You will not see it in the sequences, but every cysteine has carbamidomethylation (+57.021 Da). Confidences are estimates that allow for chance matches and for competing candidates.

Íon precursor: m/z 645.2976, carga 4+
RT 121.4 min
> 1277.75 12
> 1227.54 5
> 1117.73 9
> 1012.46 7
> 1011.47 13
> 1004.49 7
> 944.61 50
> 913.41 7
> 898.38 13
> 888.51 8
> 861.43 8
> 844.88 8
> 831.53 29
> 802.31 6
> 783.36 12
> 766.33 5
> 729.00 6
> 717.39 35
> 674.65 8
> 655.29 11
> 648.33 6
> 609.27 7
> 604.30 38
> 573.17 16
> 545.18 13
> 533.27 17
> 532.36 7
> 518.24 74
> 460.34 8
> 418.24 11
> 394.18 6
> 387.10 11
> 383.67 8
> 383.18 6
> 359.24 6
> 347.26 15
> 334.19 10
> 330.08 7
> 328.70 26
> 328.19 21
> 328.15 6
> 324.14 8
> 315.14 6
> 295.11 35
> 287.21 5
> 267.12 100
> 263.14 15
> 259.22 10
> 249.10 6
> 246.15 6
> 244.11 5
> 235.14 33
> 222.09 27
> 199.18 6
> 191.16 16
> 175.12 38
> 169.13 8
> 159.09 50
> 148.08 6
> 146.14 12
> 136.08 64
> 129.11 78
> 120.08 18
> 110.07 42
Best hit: MYVYPVHWQFSELDQHPMDR [99%]
Molecular formula: C118H164N30O32S2; Monoisotopic mass: 2577.1569 Da; Precursor error: +1.7 ppm; Protein match: SPARC-like protein 1 (SPARCL1, Q14515); Location: 587-606; Species: Homo sapiens; Precursor neutral mass: 2577.161 Da; Specificity: one end was not made by the enzyme
Peak labels: y_1 175.12, y_4 518.24, y_5 655.29, y_5^2+ 328.15, y_6 783.36, y_7 898.38, y_8 1011.47, y_10 1227.54, y_13^2+ 844.88, y_14^2+ 913.41, y_14^3+ 609.27, y_16^3+ 674.65, y_17^3+ 729.00, b_2 295.11, b_3 394.18, y_6-NH3 766.33, y_6-H2O^2+ 383.18, y_6-NH3^2+ 383.67, a_2 267.12, YV-CO internal 235.14, YV internal 263.14, WQ internal 315.14, HW internal 324.14, PVH internal 334.19, PVHWQ internal 648.33, imm. H 110.07, imm. F 120.08, imm. Y 136.08, imm. W 159.09

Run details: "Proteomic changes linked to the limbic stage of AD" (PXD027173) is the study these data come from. Organism: Homo sapiens. Sample conditions: material: brain tissue, entorhinal cortex; clinical group: Alzheimer's disease (Braak stage III-IV); extract: NAS-d3 chemical acetylation, unenriched peptides (global proteome and acetylome). Digestion was done with trypsin. Instrument and fragmentation method: Q Exactive HF, HCD.